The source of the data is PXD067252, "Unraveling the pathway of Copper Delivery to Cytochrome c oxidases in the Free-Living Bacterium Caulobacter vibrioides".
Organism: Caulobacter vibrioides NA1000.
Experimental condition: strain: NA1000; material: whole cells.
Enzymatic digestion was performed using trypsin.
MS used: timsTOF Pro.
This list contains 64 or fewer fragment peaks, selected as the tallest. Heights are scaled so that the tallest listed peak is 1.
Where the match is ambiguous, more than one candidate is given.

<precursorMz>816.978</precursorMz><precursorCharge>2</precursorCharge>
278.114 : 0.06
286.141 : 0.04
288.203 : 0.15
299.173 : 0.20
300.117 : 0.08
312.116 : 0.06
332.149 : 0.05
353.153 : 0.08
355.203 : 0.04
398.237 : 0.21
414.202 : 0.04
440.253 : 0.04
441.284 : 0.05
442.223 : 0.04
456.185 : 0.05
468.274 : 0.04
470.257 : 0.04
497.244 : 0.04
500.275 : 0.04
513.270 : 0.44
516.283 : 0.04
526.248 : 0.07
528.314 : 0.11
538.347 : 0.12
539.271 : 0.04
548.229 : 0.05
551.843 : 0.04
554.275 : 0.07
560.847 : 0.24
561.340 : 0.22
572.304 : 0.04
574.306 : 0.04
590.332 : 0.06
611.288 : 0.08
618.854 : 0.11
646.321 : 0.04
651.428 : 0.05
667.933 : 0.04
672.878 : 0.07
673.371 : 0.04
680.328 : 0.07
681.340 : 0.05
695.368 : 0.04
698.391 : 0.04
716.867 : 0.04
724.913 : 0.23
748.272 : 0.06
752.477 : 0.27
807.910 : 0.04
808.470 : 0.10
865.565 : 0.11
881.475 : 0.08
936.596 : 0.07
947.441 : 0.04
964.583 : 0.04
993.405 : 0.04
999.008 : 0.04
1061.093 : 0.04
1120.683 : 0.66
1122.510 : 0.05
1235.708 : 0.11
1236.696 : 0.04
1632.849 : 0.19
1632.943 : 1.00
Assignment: ALNVDPSAITIHLIR - high
Calculated monoisotopic mass: 1631.9359 Da
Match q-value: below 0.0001
Protein: Membrane-bound aldehyde dehydrogenase, large subunit (CCNA_02352, A0A0H3CA84)
Residues: 380-394
Assigned peaks: 288.20 y2 | 538.35 y4 | 651.43 y5 | 752.48 y6 | 865.57 y7 | 936.60 y8 | 1120.68 y10 | 560.85 y10++ | 1235.71 y11 | 724.91 y13++ | 299.17 b3 | 398.24 b4 | 513.27 b5 | 881.48 b9 | 673.37 b13++ | 551.84 y10-H2O++ | 680.33 b7-NH3 | 808.47 precursor-NH3++ | 1632.94 precursor | 300.12 int(DPS) | 470.26 int(PSAIT)